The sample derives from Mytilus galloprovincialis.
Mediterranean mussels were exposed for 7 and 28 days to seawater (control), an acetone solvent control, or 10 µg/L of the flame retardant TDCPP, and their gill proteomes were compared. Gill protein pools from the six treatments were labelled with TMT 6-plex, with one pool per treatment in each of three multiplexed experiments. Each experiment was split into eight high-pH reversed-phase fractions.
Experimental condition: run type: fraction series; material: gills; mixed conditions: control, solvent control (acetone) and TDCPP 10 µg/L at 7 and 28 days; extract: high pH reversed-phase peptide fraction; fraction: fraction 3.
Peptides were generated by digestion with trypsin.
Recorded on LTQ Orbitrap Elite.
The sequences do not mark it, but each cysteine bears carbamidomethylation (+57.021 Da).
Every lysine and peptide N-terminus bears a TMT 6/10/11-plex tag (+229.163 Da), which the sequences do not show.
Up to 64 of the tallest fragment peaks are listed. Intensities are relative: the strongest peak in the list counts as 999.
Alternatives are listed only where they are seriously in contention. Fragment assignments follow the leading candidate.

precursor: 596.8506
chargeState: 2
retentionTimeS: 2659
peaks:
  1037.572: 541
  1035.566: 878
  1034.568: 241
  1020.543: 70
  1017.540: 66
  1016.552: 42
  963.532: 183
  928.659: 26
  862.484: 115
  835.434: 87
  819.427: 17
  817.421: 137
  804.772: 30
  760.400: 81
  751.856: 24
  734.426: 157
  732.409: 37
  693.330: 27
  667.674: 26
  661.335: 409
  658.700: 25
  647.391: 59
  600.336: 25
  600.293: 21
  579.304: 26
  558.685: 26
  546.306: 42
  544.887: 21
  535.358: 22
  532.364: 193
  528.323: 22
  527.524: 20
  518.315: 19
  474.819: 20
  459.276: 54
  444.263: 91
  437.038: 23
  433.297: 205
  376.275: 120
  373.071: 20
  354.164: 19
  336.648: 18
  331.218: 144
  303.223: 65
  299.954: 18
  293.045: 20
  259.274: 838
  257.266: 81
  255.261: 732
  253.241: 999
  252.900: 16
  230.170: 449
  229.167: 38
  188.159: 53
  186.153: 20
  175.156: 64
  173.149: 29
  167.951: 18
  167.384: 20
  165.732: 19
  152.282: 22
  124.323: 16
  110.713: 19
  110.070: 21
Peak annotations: 376.275 (y1 +K) | 433.297 (y2 +G) | 532.364 (y3 +V) | 647.391 (y4 +D) | 734.426 (y5 +S) | 862.484 (y6 +Q) | 331.218 (b1 +T) | 459.276 (b2 +Q) | 546.306 (b3 +S) | 661.335 (b4 +D) | 760.400 (b5 +V) | 817.421 (b6 +G) | 303.223 (a1) | 518.315 (a3) | 732.409 (a5) | 230.170 (tag ion)
Proposed peptide: TQSDVGK
ID confidence: high, 99%
PTMs: only the fixed ones
Theoretical neutral mass: 1191.6865 Da
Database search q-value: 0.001
Protein's organism: Mytilus galloprovincialis
Neutral mass: 1191.687 Da